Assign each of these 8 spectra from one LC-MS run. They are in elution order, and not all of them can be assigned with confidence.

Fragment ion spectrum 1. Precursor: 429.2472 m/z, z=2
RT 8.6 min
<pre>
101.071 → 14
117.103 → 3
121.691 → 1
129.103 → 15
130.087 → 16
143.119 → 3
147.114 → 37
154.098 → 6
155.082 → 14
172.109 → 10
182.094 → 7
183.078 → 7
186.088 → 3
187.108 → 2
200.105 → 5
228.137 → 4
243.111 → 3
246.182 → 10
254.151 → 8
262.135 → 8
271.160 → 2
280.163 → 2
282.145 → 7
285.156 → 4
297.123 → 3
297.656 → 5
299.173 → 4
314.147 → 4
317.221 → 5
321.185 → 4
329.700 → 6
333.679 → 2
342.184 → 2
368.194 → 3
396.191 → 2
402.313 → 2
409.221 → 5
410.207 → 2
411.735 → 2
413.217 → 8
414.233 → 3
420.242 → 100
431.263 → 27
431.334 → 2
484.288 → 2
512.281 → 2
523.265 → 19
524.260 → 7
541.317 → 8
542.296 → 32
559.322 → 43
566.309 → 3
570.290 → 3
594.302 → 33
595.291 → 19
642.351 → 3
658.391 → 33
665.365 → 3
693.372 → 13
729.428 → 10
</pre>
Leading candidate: QAVQNAVK
Est. probability: 98%
Mass error: +3.7 ppm; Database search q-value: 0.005
Assignments: 147.114 y1 +K | 246.182 y2 +V | 317.221 y3 +A | 431.263 y4 +N | 559.322 y5 +Q | 280.163 y5++ | 658.391 y6 +V | 329.700 y6++ | 729.428 y7 +A | 200.105 b2 +QA | 299.173 b3 +V | 129.103 y1-H2O | 130.087 y1-NH3 | 414.233 y4-NH3 | 542.296 y5-NH3 | 321.185 y6-NH3++ | 182.094 b2-H2O | 183.078 b2-NH3 | 282.145 b3-NH3 | 409.221 b4-H2O | 410.207 b4-NH3 | 523.265 b5-H2O | 594.302 b6-H2O | 595.291 b6-NH3 | 693.372 b7-H2O | 101.071 a1 | 172.109 a2 | 420.242 p-H2O++ | 186.088 NA internal | 228.137 VQ internal | 243.111 QN internal | 285.156 NAV internal | 314.147 QNA internal | 413.217 AVQN internal

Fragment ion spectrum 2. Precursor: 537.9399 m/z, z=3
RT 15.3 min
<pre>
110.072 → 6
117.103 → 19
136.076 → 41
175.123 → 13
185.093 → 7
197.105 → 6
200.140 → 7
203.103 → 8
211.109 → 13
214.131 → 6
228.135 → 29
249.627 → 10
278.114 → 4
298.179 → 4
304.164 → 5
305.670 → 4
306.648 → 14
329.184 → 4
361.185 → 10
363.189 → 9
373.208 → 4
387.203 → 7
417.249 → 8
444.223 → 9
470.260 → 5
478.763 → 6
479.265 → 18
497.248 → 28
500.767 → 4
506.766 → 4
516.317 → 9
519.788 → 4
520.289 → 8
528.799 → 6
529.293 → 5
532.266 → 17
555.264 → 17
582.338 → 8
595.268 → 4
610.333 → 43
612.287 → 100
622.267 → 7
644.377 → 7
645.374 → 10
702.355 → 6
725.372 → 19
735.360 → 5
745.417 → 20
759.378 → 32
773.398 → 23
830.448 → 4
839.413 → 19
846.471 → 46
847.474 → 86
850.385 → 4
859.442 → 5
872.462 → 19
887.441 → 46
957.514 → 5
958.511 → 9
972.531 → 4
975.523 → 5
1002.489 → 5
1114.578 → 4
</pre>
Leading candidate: GK[+42.0106]PGEVYNIGGHGER
Est. probability: 45%
Other candidates: [+42.0106]-GKPGEVYNIGGHGER, 45%
Assignments, taking the likeliest candidate: 175.123 y1 +R | 304.164 y2 +E | 361.185 y3 +G | 249.627 y4++ +H | 555.264 y5 +G | 612.287 y6 +G | 306.648 y6++ | 725.372 y7 +I | 363.189 y7++ | 839.413 y8 +N | 1002.489 y9 +Y | 228.135 b2 +GK[+42.0106] | 610.333 b6 | 305.670 b6++ | 773.398 b7 +Y | 387.203 b7++ | 887.441 b8 +N | 444.223 b8++ | 500.767 b9++ +I | 1114.578 b11 +GG | 595.268 y6-NH3 | 211.109 b2-NH3 | 200.140 a2 | 859.442 a8 | 532.266 p-NH3+++ | 278.114 YN internal | 110.072 immonium H | 136.076 immonium Y

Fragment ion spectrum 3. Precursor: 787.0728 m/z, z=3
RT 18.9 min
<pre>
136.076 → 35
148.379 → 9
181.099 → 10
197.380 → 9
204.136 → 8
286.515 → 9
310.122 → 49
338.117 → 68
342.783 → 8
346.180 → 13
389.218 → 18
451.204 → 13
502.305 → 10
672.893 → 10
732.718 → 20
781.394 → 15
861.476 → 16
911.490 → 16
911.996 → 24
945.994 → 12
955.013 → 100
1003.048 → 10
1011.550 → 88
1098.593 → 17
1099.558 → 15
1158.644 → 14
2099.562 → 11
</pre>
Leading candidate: no confident match

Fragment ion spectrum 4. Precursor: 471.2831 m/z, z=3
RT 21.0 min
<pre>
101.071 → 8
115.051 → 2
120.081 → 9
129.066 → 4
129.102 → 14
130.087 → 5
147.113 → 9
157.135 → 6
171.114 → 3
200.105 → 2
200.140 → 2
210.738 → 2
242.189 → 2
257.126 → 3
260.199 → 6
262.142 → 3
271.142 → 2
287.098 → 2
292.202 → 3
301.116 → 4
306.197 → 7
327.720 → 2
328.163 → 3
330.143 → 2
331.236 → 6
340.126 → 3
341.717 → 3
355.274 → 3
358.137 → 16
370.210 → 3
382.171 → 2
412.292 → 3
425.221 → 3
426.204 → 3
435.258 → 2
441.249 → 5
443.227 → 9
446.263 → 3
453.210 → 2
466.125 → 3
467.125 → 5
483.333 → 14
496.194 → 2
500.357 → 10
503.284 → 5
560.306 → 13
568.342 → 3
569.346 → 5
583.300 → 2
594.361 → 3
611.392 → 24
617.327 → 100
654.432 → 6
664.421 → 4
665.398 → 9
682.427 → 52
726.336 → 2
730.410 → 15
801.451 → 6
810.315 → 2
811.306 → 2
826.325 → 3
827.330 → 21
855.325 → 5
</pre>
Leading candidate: unknown

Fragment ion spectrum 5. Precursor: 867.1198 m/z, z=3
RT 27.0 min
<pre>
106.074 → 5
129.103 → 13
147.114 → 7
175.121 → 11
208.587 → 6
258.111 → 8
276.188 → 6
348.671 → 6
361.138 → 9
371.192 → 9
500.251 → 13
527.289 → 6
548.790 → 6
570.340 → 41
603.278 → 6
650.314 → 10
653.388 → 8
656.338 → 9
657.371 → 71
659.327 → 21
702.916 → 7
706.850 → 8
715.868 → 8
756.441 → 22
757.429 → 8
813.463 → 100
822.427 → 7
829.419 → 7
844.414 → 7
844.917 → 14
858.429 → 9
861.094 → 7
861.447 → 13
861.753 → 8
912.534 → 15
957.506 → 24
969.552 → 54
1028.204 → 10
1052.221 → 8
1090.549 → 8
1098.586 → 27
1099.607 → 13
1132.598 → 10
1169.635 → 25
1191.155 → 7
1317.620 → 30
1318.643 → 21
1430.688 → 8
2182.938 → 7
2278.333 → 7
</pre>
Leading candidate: not identified
A peptide near this m/z would explain some peaks: LDRNGVTTVSSGEIAEGVGVSPAQVR (3+), giving 175.121 y1 | 570.340 y5 | 657.371 y6 | 756.441 y7 | 813.463 y8 | 969.552 y10 | 1098.586 y11 | 1169.635 y12

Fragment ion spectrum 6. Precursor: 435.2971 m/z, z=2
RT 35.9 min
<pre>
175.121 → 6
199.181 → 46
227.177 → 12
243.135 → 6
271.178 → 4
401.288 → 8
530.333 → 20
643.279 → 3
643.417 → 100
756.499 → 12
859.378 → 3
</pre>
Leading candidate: LILEILR
Est. probability: 60%
Other candidates: LILEIIR, 30%
Assignments, taking the likeliest candidate: 175.121 y1 +R | 401.288 y3 +IL | 530.333 y4 +E | 643.417 y5 +L | 756.499 y6 +I | 227.177 b2 +LI | 271.178 y2-NH3 | 199.181 a2 | 243.135 LE internal

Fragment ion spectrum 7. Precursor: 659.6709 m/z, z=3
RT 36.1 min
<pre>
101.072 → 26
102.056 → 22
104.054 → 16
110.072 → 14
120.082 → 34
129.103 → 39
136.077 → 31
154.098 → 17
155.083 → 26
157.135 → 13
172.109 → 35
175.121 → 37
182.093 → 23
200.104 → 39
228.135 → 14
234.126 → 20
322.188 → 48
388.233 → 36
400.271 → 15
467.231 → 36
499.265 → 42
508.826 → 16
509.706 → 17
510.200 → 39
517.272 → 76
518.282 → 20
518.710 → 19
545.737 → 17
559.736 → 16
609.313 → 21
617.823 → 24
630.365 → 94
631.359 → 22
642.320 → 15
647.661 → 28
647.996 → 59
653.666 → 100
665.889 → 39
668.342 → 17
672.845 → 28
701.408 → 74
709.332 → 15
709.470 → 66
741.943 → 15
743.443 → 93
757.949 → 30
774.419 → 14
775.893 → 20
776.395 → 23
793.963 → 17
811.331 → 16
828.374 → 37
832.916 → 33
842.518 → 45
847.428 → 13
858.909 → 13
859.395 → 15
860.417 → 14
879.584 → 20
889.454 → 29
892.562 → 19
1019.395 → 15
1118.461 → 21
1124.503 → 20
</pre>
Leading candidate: no confident match

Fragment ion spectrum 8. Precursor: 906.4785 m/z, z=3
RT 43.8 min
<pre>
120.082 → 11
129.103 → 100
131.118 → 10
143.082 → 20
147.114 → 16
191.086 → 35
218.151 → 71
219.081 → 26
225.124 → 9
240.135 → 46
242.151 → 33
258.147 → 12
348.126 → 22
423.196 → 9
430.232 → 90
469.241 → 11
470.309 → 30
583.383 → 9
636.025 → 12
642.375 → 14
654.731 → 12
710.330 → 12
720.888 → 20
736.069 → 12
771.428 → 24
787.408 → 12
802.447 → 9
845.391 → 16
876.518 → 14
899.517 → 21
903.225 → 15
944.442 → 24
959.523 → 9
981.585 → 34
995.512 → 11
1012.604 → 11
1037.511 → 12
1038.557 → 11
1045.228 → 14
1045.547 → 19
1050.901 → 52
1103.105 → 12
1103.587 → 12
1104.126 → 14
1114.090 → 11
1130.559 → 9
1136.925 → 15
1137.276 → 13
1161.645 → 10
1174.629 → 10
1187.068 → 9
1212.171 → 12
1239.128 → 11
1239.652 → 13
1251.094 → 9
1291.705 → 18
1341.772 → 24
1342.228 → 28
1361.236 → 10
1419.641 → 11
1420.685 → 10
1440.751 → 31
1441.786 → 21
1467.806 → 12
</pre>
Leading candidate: no peptide assigned
A peptide near this m/z would explain some peaks: SMEKPGTNVTGTTDMNPIKEQLQLLKELVPDAK (4+), giving 147.114 y1 | 218.151 y2 | 219.081 b2 | 430.232 y4 | 771.428 y7 | 899.517 y8 | 1012.604 y9 | 1419.641 b14

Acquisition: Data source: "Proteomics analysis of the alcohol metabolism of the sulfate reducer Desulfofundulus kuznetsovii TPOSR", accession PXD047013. Sample: Desulfofundulus sp. TPOSR. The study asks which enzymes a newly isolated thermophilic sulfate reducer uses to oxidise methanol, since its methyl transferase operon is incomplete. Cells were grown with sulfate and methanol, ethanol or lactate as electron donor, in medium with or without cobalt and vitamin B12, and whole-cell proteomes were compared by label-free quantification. Cell pellets sonicated in Tris-HCl, reduced (DTT), denatured (urea), alkylated (acrylamide), protein aggregation capture on magnetic beads, trypsin digestion, C8 cleanup; nanoLC C18 50 min gradient, Orbitrap Exploris 480 MS/MS, label-free quantification. Cleaved with trypsin. Acquired on Orbitrap Exploris 480 with HCD.